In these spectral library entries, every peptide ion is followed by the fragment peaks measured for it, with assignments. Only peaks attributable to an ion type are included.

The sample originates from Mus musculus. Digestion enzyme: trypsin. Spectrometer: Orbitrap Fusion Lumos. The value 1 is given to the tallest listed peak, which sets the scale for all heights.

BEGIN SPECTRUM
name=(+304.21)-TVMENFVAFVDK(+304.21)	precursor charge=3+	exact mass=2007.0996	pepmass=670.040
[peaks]
879.46 = 1.00 <b5> | 120.08 = 0.74 <imm. F> | 1026.52 = 0.60 <b6> | 566.35 = 0.49 <y2> |
451.32 = 0.48 <y1> | 636.37 = 0.47 <b3> | 765.41 = 0.37 <b4> | 505.33 = 0.35 <b2> |
665.41 = 0.22 <y3> | 883.52 = 0.17 <y5> | 305.21 = 0.16 <cleaved tag> | 812.48 = 0.15 <y4> |
406.26 = 0.11 <b1> | 998.53 = 0.09 <a6> | 244.09 = 0.07 <internal EN> | 226.08 = 0.06 <internal EN-H2O> |
219.11 = 0.05 <internal AF> | 1196.63 = 0.05 <b8> | 191.12 = 0.05 <internal AF-CO> | 851.47 = 0.05 <a5> |
1125.59 = 0.04 <b7>
END SPECTRUM
Confidence: 0.99

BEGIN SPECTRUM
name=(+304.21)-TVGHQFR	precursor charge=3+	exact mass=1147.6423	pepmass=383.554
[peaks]
110.07 = 1.00 <imm. H> | 305.21 = 0.65 <cleaved tag> | 406.26 = 0.55 <b1> | 175.12 = 0.44 <y1> |
450.25 = 0.40 <y3> | 644.33 = 0.31 <y5> | 587.30 = 0.24 <y4> | 158.09 = 0.21 <y1-NH3> |
562.35 = 0.20 <b3> | 322.19 = 0.20 <y2> | 195.09 = 0.19 <internal GH> | 433.22 = 0.16 <y3-NH3> |
378.27 = 0.15 <a1> | 505.33 = 0.12 <b2> | 743.39 = 0.12 <y6> | 120.08 = 0.11 <imm. F> |
323.15 = 0.11 <internal GHQ> | 167.09 = 0.11 <internal GH-CO> | 266.12 = 0.09 <internal HQ> | 432.23 = 0.07 <y3-H2O> |
305.16 = 0.06 <y2-NH3> | 112.09 = 0.06 <imm. R-NH3> | 477.33 = 0.05 <a2> | 627.30 = 0.05 <y5-NH3> |
487.32 = 0.04 <b2-H2O>
END SPECTRUM
Confidence: 0.99

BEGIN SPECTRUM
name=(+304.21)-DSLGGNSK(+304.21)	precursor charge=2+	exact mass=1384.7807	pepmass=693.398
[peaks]
305.21 = 1.00 <cleaved tag> | 420.24 = 0.98 <b1> | 451.32 = 0.96 <y1> | 766.44 = 0.65 <y5> |
507.27 = 0.53 <b2> | 620.36 = 0.40 <b3> | 966.55 = 0.36 <y7> | 538.35 = 0.35 <y2> |
677.38 = 0.32 <b4> | 848.44 = 0.30 <b6> | 592.36 = 0.26 <a3> | 734.40 = 0.22 <b5> |
709.42 = 0.20 <y4> | 879.52 = 0.18 <y6> | 479.28 = 0.17 <a2> | 684.39 = 0.15 <precursor-H2O²⁺> |
652.40 = 0.12 <y3> | 684.88 = 0.11 <precursor-NH3²⁺> | 935.48 = 0.11 <b7> | 907.48 = 0.11 <a7>
END SPECTRUM
Confidence: 0.99

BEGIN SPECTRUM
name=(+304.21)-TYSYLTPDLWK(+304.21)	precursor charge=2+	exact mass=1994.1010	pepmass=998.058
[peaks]
451.32 = 1.00 <y1> | 819.42 = 0.72 <b4> | 656.36 = 0.69 <b3> | 962.56 = 0.64 <y5> |
305.21 = 0.58 <cleaved tag> | 932.50 = 0.55 <b5> | 406.26 = 0.55 <b1> | 791.42 = 0.45 <a4> |
1033.55 = 0.45 <b6> | 637.40 = 0.44 <y2> | 569.32 = 0.42 <b2> | 750.48 = 0.36 <y3> |
136.08 = 0.28 <imm. Y> | 213.09 = 0.25 <internal PD> | 801.41 = 0.24 <b4-H2O> | 326.17 = 0.23 <internal PDL> |
541.33 = 0.19 <a2> | 638.35 = 0.18 <b3-H2O> | 378.27 = 0.14 <a1> | 1063.61 = 0.14 <y6> |
1245.63 = 0.14 <b8> | 628.36 = 0.14 <a3> | 904.51 = 0.12 <a5> | 159.09 = 0.11 <imm. W> |
314.13 = 0.09 <internal TPD> | 251.10 = 0.08 <internal YS> | 865.51 = 0.08 <y4> | 1045.59 = 0.08 <y6-H2O> |
1005.55 = 0.08 <a6> | 1176.70 = 0.06 <y7> | 1015.54 = 0.06 <b6-H2O> | 551.31 = 0.06 <b2-H2O>
END SPECTRUM
Confidence: 0.99

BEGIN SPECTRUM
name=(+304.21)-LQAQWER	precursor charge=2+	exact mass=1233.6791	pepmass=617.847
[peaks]
175.12 = 1.00 <y1> | 305.21 = 0.56 <cleaved tag> | 418.30 = 0.48 <b1> | 159.09 = 0.39 <imm. W> |
546.36 = 0.37 <b2> | 745.45 = 0.33 <b4> | 390.30 = 0.24 <a1> | 158.09 = 0.21 <y1-NH3> |
817.39 = 0.17 <y6> | 689.34 = 0.13 <y5> | 287.13 = 0.13 <y2-NH3> | 490.24 = 0.09 <y3> |
473.21 = 0.08 <y3-NH3> | 589.40 = 0.08 <a3> | 112.09 = 0.08 <imm. R-NH3>
END SPECTRUM
Confidence: 0.85

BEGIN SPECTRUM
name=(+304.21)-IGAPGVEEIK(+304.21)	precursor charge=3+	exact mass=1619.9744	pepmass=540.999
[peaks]
451.32 = 1.00 <y1> | 546.36 = 0.82 <b3> | 700.43 = 0.73 <b5> | 564.40 = 0.43 <y2> |
475.32 = 0.22 <b2> | 799.50 = 0.17 <b6> | 418.30 = 0.17 <b1> | 693.45 = 0.14 <y3> |
518.36 = 0.13 <a3> | 305.21 = 0.11 <cleaved tag> | 155.08 = 0.10 <internal PG> | 822.49 = 0.10 <y4> |
675.44 = 0.08 <y3-H2O> | 383.19 = 0.08 <internal PGVE> | 771.50 = 0.08 <a6> | 1057.58 = 0.07 <b8> |
215.14 = 0.07 <internal EI-CO> | 928.54 = 0.06 <b7> | 243.13 = 0.06 <internal EI> | 259.09 = 0.06 <internal EE> |
254.15 = 0.05 <internal PGV> | 241.08 = 0.05 <internal EE-H2O> | 169.10 = 0.05 <internal AP> | 512.23 = 0.04 <internal PGVEE> |
390.30 = 0.04 <a1> | 231.10 = 0.04 <internal EE-CO> | 804.48 = 0.03 <y4-H2O> | 141.10 = 0.03 <internal AP-CO> |
229.12 = 0.03 <internal VE>
END SPECTRUM
Confidence: 0.99